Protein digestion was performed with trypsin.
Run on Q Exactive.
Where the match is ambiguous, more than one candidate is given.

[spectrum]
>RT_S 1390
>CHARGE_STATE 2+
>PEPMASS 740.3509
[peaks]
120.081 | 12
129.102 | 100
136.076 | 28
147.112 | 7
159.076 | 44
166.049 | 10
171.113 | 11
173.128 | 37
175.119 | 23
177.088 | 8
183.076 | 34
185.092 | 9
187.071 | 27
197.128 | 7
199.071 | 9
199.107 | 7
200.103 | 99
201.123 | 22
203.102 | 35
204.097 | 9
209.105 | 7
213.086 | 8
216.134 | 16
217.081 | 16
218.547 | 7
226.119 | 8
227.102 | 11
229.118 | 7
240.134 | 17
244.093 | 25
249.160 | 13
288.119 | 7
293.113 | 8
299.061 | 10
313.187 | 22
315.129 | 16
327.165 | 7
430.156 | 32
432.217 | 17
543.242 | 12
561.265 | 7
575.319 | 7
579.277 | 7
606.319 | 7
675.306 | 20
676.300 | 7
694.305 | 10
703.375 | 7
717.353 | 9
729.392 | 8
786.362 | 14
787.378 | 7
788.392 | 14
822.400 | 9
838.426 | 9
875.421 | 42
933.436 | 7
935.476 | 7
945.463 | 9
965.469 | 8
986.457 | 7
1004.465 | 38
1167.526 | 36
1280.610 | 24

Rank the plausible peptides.
AQLYESINEQER [good, 90%]

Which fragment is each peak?
200.103 b2, 875.421 y7, 1004.465 y8, 1167.526 y9, 183.076 b2-17, 136.076 Imm-Y, 1280.610 y10, 175.119 y1, 313.187 b3, 675.306 y5, 432.217 y3, 788.392 y6, 986.457 y8-18, 561.265 y4